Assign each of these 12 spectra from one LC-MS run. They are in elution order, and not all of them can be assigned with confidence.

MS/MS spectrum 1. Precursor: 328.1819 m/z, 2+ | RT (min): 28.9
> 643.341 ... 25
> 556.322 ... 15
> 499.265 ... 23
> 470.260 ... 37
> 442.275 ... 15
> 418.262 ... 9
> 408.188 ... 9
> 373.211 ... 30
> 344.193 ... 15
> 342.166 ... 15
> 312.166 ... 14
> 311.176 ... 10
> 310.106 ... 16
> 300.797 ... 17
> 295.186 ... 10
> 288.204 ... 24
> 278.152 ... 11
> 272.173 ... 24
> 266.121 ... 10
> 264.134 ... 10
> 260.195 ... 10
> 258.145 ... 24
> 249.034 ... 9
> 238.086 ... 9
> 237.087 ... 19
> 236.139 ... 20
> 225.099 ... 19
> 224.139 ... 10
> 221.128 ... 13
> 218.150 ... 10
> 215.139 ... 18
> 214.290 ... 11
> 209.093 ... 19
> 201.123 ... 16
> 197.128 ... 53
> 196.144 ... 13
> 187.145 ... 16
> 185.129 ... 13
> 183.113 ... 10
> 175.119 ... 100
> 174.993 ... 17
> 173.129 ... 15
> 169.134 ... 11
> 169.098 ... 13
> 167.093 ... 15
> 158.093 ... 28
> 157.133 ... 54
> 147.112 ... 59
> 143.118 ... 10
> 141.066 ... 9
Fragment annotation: none made
Likeliest peptide: none found

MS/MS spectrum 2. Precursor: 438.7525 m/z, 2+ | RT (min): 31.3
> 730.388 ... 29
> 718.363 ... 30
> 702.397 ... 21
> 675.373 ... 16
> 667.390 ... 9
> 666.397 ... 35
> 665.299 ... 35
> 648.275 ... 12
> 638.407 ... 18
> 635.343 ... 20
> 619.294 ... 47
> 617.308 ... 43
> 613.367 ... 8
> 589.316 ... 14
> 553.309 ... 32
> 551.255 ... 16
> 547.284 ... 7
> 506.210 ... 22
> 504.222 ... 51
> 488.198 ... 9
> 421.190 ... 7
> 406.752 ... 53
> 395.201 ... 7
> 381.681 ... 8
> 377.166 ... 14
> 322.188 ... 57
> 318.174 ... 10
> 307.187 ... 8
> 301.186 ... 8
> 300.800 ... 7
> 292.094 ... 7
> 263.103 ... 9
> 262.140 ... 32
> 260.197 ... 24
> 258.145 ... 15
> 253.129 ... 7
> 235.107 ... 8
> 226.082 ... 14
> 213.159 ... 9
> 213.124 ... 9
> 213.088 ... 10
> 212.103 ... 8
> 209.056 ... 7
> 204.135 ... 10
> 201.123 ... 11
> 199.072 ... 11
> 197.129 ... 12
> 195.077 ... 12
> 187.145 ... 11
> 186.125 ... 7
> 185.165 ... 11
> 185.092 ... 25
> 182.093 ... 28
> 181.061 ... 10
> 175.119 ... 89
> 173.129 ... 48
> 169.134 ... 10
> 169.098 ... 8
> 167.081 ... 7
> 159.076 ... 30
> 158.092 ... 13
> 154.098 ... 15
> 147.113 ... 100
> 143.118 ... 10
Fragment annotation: none made
Likeliest peptide: unassigned
Several fragments fit a peptide of similar m/z: SAVLEDDK (2+, m/z 438.72): 147.113 = y1, 159.076 = b2, 258.145 = b3, 262.140 = y2, 377.166 = y3, 506.210 = y4, 619.294 = y5, 718.363 = y6

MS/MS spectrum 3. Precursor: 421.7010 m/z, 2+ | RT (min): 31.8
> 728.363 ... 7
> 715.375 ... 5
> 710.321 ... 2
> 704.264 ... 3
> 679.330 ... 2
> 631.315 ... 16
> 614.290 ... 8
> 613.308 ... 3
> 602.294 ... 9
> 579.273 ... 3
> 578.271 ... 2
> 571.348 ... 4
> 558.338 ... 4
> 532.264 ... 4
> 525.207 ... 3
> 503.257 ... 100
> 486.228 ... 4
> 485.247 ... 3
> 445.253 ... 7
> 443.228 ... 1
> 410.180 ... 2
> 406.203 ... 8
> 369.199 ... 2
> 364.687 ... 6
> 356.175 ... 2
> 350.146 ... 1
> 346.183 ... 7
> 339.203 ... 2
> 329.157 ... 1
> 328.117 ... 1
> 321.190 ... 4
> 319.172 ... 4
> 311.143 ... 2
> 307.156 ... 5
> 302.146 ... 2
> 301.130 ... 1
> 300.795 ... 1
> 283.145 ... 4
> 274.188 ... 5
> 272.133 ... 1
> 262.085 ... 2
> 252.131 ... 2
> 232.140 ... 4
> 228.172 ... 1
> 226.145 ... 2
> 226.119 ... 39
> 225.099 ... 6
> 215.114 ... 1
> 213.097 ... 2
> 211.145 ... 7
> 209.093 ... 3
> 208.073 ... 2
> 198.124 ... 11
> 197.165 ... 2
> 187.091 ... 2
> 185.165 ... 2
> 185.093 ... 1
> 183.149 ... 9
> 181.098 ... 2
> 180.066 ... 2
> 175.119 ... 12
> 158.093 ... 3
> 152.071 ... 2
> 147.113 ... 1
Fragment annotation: none made
Likeliest peptide: no confident match

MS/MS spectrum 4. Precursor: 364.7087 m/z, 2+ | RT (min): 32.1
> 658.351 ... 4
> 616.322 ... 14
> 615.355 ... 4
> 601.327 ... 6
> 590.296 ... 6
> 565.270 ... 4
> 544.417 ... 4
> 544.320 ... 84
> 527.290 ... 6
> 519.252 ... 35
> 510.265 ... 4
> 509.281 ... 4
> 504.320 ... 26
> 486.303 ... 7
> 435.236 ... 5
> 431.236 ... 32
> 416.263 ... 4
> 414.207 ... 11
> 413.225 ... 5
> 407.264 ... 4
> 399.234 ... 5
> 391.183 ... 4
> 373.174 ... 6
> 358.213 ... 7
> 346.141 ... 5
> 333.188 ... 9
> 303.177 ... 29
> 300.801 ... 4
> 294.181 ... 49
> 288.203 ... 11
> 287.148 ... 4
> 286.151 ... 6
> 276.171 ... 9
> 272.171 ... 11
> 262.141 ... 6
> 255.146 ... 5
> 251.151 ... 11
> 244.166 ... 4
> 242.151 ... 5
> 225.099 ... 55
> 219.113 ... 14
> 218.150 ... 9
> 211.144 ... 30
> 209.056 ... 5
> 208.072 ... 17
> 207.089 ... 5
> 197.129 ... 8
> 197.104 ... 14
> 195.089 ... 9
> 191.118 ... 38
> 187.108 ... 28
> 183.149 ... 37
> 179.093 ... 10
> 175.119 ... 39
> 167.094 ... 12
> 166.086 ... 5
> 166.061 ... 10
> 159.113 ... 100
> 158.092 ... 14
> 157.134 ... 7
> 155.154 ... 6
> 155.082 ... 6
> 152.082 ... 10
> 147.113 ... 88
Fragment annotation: none made
Likeliest peptide: none found

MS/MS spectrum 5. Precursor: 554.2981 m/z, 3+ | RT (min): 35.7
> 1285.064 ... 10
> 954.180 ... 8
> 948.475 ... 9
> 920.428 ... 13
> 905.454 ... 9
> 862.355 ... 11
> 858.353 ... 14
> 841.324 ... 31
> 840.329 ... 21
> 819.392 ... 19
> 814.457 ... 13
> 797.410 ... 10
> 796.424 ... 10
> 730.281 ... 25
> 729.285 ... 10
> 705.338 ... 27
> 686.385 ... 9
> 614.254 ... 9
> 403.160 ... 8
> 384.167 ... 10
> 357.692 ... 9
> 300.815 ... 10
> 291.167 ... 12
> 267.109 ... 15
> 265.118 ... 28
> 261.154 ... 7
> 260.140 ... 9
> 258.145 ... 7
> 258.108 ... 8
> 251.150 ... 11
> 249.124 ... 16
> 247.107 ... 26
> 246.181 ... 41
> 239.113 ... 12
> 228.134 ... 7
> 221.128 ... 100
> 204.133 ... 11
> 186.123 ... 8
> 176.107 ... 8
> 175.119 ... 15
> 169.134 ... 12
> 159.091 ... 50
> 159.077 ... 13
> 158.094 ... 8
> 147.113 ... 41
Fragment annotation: none made
Likeliest peptide: unidentified

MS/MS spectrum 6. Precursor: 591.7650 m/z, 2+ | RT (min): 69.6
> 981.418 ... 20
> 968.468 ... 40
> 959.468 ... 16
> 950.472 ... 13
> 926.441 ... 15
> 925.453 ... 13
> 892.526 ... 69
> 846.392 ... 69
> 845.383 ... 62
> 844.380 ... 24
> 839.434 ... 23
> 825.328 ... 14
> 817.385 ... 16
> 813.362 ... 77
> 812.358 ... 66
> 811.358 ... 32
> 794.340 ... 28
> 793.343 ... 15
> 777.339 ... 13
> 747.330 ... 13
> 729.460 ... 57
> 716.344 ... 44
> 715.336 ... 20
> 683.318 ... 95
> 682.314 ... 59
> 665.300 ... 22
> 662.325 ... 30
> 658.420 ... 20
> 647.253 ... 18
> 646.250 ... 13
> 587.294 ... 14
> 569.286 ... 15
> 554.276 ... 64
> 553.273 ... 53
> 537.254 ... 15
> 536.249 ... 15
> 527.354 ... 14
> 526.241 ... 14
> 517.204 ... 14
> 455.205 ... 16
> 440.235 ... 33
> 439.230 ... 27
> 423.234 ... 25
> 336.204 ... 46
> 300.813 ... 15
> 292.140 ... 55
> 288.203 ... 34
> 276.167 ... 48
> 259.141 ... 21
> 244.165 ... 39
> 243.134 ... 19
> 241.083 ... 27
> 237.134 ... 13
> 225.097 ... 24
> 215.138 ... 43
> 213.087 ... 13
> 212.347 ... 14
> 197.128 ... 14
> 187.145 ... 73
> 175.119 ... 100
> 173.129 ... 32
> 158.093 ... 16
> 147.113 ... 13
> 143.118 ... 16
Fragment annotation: none made
Likeliest peptide: no reliable match

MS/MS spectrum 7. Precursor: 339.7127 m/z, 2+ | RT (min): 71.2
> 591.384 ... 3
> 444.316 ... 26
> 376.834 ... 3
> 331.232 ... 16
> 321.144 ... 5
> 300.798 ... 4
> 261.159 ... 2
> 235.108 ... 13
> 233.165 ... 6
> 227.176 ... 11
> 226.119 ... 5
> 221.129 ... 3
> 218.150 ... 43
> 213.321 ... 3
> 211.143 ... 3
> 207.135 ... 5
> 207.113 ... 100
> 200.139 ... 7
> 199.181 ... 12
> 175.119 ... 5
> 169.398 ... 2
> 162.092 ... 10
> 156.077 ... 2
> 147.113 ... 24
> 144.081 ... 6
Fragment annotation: none made
Likeliest peptide: unidentified

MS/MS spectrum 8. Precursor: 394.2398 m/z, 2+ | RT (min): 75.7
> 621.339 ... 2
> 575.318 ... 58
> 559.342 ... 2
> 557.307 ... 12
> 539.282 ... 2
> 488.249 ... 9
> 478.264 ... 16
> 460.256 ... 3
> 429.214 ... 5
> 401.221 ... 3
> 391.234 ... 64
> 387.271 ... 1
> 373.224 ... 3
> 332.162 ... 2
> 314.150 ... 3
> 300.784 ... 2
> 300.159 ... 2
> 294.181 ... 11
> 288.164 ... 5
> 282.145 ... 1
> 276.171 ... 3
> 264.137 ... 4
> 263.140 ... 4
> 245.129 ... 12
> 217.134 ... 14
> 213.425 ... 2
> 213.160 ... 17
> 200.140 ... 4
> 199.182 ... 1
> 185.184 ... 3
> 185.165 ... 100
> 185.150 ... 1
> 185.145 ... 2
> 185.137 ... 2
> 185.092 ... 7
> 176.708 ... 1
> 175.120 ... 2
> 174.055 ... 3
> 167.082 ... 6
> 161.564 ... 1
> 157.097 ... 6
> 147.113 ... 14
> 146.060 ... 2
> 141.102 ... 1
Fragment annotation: 185.165 = a2, 391.234 = y3, 575.318 = y5, 213.160 = b2, 478.264 = y4, 147.113 = y1, 217.134 = internal PF-CO, 245.129 = internal PF, 557.307 = y5-H2O, 294.181 = y2, 185.092 = internal PS, 157.097 = internal PS-CO, 167.082 = internal PS-H2O, 429.214 = internal PSPF, 288.164 = y5^2+, 460.256 = y4-H2O, 276.171 = y2-H2O, 314.150 = internal SPF-H2O, 373.224 = y3-H2O, 332.162 = internal SPF, 282.145 = internal PSP
Likeliest peptide: VIPSPFK
Confidence: 0.85
Could also be: something unlisted (0.15)

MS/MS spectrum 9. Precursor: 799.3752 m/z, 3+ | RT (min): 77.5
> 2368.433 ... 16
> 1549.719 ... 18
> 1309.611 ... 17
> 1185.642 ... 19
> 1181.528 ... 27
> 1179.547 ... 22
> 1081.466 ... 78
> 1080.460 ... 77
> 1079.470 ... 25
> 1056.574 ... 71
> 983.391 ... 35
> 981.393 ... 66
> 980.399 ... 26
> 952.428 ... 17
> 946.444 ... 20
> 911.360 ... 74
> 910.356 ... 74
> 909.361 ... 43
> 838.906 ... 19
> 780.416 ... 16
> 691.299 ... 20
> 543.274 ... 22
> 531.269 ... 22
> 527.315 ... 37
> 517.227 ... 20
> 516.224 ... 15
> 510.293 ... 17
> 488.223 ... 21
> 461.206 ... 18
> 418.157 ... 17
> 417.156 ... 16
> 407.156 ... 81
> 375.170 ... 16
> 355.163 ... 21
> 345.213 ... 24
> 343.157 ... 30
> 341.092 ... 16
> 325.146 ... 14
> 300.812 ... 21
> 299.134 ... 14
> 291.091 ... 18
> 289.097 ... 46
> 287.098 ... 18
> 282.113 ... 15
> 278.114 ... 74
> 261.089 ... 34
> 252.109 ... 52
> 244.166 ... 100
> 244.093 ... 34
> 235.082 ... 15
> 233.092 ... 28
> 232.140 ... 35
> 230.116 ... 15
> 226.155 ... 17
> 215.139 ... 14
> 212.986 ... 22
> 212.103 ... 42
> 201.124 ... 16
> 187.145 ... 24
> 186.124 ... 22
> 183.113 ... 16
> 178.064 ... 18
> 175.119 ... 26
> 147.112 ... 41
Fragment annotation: none made
Likeliest peptide: no peptide assigned

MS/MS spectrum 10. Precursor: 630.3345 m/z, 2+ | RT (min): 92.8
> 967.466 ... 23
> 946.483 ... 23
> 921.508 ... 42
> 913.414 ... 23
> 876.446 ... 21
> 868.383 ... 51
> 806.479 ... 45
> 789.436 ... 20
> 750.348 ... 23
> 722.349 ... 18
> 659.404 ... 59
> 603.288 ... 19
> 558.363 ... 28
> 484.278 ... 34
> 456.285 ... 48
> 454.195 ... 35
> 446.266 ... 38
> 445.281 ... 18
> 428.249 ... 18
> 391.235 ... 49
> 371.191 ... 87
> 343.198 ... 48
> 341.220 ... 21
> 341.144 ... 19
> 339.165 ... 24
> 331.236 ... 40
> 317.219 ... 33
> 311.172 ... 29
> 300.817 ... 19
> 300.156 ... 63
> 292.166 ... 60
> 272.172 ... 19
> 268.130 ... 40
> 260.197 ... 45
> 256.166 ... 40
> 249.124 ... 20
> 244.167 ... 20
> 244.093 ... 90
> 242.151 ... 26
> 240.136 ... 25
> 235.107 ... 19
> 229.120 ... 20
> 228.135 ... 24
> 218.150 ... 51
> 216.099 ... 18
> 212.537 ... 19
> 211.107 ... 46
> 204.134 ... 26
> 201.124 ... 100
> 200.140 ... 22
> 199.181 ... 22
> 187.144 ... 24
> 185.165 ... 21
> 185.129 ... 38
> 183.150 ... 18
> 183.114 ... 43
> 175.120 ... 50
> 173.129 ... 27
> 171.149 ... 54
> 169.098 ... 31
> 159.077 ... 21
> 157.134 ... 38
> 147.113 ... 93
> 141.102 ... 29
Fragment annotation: none made
Likeliest peptide: unknown

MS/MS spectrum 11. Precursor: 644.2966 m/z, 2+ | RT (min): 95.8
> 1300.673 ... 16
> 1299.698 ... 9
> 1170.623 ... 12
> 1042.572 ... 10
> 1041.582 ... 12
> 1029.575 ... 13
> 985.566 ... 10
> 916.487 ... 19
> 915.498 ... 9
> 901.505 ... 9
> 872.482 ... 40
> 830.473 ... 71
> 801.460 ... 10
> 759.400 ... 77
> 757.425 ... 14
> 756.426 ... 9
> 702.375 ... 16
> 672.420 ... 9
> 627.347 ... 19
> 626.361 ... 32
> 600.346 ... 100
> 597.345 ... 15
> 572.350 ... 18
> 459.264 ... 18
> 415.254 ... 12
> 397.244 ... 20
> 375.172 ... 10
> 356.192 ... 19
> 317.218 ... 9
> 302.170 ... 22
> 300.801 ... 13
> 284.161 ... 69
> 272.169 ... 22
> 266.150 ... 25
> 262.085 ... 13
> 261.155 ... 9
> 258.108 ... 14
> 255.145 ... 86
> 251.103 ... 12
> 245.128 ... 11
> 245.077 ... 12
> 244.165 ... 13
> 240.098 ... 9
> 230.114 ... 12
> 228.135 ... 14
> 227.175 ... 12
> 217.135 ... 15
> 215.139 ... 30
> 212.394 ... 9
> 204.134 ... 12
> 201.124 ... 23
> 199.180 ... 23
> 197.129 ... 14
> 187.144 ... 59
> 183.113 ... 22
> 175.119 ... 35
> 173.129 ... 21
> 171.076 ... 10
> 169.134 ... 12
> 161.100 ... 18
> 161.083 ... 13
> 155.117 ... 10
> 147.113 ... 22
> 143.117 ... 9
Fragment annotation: none made
Likeliest peptide: unknown

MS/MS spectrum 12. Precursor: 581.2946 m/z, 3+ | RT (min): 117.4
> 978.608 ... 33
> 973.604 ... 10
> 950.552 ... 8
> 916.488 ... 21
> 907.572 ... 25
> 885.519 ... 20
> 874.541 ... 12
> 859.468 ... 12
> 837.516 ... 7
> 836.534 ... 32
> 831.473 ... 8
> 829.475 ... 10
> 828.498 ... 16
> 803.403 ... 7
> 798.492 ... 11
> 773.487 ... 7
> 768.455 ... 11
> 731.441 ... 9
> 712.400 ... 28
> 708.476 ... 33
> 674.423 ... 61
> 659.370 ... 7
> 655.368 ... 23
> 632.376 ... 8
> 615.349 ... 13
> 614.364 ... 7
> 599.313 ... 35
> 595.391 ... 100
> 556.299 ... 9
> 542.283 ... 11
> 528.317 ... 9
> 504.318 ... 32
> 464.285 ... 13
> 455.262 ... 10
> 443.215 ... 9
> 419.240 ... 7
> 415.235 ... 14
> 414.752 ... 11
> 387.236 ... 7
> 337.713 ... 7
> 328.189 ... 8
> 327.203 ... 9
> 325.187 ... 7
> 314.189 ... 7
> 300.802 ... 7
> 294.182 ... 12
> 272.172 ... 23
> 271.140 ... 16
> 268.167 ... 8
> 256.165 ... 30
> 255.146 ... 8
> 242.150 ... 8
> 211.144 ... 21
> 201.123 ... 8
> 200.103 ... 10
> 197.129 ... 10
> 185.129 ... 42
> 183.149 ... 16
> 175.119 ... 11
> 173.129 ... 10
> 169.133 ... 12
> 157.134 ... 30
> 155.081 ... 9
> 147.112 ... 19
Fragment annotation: none made
Likeliest peptide: unidentified
Several fragments fit a peptide of similar m/z: ALAAQLPLIPR (2+, m/z 581.87): 175.119 = y1, 185.129 = b2, 256.165 = b3, 272.172 = y2, 327.203 = b4, 455.262 = b5, 595.391 = y5, 708.476 = y6, 836.534 = y7, 907.572 = y8, 978.608 = y9

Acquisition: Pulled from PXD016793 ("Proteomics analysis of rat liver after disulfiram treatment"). The sample was prepared from Rattus norvegicus. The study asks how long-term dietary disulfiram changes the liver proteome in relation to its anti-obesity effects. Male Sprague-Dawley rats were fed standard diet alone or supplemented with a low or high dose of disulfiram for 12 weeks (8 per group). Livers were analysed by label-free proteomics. Recorded for this sample: strain: Sprague-Dawley; material: liver; treatment: none (standard diet alone); dose: 0 mg/kg body weight; medium: standard diet; time: 12 weeks. Enzyme used for proteolysis: trypsin. Data were collected with HCD fragmentation on Q Exactive.